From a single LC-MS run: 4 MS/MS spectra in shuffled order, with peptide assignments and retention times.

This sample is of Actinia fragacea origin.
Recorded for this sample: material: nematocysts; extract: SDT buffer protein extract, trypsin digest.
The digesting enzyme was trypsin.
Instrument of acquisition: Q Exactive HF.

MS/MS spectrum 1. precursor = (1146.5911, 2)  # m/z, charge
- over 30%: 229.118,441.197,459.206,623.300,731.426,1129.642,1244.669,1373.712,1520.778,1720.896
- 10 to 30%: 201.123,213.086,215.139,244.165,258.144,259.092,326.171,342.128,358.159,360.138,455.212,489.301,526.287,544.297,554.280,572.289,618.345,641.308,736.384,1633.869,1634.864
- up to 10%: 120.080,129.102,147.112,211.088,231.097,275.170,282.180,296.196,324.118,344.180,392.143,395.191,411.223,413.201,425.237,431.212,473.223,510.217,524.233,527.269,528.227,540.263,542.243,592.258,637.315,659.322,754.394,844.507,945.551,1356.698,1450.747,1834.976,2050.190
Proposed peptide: VEETISLFEDPSTILETLQK (0.99)
Assigned peaks:
y1 +K 147.112
y2 +Q 275.170
y4 +TL 489.301
y5 +E 618.345
y6 +L 731.426
y7 +I 844.507
y8 +T 945.551
y10 +PS 1129.642
y11 +D 1244.669
y12 +E 1373.712
y13 +F 1520.778
y14 +L 1633.869
y15 +S 1720.896
b2 +VE 229.118
b3 +E 358.159
b4 +T 459.206
b5 +I 572.289
b6 +S 659.322
y1-H2O 129.102
y2-NH3 258.144
b4-H2O 441.197
b5-H2O 554.280
b6-H2O 641.308
b7-H2O 754.394
a2 201.123
a4 431.212
a5 544.297
internal-DP 213.086
internal-TI 215.139
internal-ET 231.097
internal-EE 259.092
internal-EDP-H2O 324.118
internal-ETI-H2O 326.171
internal-EDP 342.128
internal-ETI 344.180
internal-EET 360.138
internal-FED 392.143
internal-EETI 473.223
imm(F) 120.080
y14 iso1 1634.864
tR = 76.7 min

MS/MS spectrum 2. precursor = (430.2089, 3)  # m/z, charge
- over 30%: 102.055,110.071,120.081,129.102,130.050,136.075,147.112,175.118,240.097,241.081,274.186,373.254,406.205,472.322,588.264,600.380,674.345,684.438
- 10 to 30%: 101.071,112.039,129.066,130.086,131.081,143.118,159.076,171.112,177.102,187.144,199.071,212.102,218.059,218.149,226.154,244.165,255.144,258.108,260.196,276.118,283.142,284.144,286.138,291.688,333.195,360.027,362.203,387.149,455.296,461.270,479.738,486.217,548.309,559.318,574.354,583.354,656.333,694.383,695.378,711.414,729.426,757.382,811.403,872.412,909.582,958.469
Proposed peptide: IGC[Carbamidomethyl]FHDSLSPR (0.99)
Assigned peaks:
y1 +R 175.118
y5 559.318
y6 +D 674.345
y7 +H 811.403
y7++ 406.205
y8 +F 958.469
y8++ 479.738
y10++ +GC[Carbamidomethyl] 588.264
b2 +IG 171.112
y2-NH3 255.144
y6-H2O 656.333
a2 143.118
imm(H) 110.071
imm(F) 120.081
tR = 29.1 min

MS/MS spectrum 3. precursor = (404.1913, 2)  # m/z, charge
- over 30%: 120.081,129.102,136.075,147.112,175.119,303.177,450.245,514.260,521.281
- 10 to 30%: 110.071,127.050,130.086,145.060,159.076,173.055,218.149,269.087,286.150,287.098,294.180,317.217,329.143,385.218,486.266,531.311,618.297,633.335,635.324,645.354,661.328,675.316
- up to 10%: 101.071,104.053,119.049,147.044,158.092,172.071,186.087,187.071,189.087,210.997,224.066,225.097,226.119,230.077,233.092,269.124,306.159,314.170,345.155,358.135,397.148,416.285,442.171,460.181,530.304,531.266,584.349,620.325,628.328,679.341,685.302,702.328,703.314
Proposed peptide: DGNAFQR (0.98)
Assigned peaks:
y1 +R 175.119
y2 +Q 303.177
y3 +F 450.245
y4 +A 521.281
y5 +N 635.324
b2 +DG 173.055
b3 +N 287.098
b4 +A 358.135
y1-NH3 158.092
y2-NH3 286.150
y5-NH3 618.297
y6-NH3 675.316
b3-H2O 269.087
a2 145.060
imm(Q) 101.071
imm(F) 120.081
tR = 13.4 min

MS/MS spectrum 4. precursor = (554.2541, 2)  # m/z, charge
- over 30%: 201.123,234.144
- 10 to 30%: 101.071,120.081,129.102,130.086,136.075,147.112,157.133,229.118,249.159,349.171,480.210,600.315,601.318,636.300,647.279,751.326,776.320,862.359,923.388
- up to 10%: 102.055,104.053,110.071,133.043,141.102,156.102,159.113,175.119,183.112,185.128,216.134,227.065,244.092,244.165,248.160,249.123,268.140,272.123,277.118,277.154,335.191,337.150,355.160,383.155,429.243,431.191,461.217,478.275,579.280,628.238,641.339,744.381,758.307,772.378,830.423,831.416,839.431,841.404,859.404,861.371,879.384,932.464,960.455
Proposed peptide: DIQDGVMDSK (0.99)
Assigned peaks:
y1 +K 147.112
y2 +S 234.144
y3 +D 349.171
y4 +M 480.210
y5 +V 579.280
y6 +G 636.300
y7 +D 751.326
y8 +Q 879.384
b2 +DI 229.118
y1-H2O 129.102
y1-NH3 130.086
y2-H2O 216.134
y8-H2O 861.371
y8-NH3 862.359
y8-H2O++ 431.191
a2 201.123
internal-QD 244.092
internal-DGV 272.123
imm(Q) 101.071
imm(M) 104.053
tR = 29.3 min